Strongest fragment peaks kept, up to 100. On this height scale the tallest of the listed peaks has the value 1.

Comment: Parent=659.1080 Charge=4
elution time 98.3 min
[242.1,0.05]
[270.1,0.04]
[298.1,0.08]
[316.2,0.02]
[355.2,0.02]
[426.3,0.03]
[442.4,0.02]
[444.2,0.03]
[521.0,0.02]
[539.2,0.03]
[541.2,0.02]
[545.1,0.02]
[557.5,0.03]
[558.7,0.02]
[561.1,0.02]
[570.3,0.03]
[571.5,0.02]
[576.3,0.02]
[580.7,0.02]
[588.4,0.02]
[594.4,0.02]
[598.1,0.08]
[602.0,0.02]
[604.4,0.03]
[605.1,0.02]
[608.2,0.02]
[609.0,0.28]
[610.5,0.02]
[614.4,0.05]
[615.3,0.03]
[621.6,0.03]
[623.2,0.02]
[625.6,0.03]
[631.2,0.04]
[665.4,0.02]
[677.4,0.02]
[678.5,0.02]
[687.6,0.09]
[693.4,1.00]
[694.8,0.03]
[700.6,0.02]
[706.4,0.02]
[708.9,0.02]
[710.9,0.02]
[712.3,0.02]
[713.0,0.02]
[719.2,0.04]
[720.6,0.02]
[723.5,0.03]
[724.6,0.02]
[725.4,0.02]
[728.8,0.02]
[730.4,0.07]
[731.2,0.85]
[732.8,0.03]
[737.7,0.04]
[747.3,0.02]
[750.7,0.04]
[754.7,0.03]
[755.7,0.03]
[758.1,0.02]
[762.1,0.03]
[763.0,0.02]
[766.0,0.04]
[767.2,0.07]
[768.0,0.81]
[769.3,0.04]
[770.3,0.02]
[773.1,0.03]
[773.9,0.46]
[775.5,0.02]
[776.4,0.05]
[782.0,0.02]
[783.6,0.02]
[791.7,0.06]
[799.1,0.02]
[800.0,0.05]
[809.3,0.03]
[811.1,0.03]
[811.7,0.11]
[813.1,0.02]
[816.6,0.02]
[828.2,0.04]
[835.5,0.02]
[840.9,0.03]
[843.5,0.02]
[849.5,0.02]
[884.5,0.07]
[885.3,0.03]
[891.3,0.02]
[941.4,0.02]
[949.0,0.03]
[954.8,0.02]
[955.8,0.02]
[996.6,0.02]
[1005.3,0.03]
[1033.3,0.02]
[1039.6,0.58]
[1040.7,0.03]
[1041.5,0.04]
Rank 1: DSIQIPAEVVHLHPTQNLAFIKY (prob. 99%)
PTMs: none; Mass error: +0.6 ppm; Explained intensity: 29%; Protein match: PDZ domain-containing protein C23G3.12c (SPAC23G3.12c, Q9P7S1); Taxon: Schizosaccharomyces pombe; Observed mass: 2632.403 Da
Assigned peaks: 693.4 = y_18+++, 731.2 = y_19+++, 598.1 = y_10++, 444.2 = b_4, 570.3 = y_4, 996.6 = y_8

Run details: The analysed material came from Schizosaccharomyces pombe OY26. Experimental condition: strain: oy26; material: whole cell lysate; extract: in-gel digest with AspN. The proteins were cleaved with Asp-N. Fragmentation: CID; instrument: LTQ Orbitrap Elite. Fragments were measured at unit resolution, so match them within 0.5 m/z.